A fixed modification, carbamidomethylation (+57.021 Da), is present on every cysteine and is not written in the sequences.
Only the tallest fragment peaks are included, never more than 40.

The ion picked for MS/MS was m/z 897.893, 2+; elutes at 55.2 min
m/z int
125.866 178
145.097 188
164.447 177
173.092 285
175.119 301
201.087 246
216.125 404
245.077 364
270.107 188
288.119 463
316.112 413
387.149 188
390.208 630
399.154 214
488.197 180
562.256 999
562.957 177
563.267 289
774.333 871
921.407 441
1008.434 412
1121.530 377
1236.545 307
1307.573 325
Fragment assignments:
| m/z | ion |
|---|---|
| 562.26 | y5 |
| 774.33 | y7 |
| 390.21 | y3 |
| 288.12 | b3 |
| 921.41 | y8 |
| 316.11 | int(ADE) |
| 1008.43 | y9 |
| 1121.53 | y10 |
| 245.08 | int(DE) |
| 1307.57 | y12 |
| 1236.55 | y11 |
| 175.12 | y1 |
| 173.09 | b2 |
| 201.09 | int(EA) |
| 399.15 | b4-H2O |
| 145.10 | a2 |
| 270.11 | b3-H2O |
| 387.15 | int(ADEA) |
| 488.20 | b5 |
Sequences that fit:
* TADEAADLSFPDGDQSR 99%
Molecular formula: C73H111N21O32 | Matched intensity: 86% | Organism: Aspergillus fumigatus | Observed mass: 1793.771 Da

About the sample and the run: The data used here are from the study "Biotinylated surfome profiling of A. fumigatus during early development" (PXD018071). Source organism: Aspergillus fumigatus CEA10. Enzyme: trypsin. Measured on Q Exactive HF.